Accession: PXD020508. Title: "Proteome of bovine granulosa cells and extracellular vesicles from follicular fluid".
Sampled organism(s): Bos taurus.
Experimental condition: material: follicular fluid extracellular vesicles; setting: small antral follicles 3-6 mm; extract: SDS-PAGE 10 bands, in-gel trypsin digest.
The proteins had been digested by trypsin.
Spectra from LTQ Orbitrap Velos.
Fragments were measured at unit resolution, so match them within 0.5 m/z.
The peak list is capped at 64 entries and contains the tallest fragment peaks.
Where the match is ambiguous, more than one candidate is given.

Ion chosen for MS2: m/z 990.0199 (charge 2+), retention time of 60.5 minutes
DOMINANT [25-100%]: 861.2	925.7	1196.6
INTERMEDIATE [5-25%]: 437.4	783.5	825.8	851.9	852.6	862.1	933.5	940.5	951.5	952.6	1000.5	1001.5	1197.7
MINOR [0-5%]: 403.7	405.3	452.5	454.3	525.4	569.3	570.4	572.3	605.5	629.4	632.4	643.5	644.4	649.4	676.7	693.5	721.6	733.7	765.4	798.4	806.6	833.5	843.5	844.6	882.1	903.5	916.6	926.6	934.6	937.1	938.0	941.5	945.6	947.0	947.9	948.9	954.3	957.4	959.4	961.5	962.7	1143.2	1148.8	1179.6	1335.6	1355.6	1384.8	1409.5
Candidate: EEAPSLRPVPPPISGGGYR 99%
Molecular formula: C88H139N25O27
Monoisotopic mass: 1978.0272 Da
Explained intensity: 61%
From protein: Fibrinogen beta chain (FGB, P02676)
Species: Bos taurus
Stretches of unproven order: P4-R7, P8-V9, P12-R19
Fragment annotation: y(17)^2 = 861.2 | y(12) = 1196.6 | y(18)^2 = 925.7 | y(10) = 1000.5 | y(12) isotope = 1197.7 | a(9) = 951.5 | y(16)^2 = 825.8 | y(10) isotope = 1001.5 | b(7) = 783.5 | y(9) = 903.5 | y(8) = 806.6 | b(9)-18 = 961.5 | b(7)-18 = 765.4 | y(12)-17 = 1179.6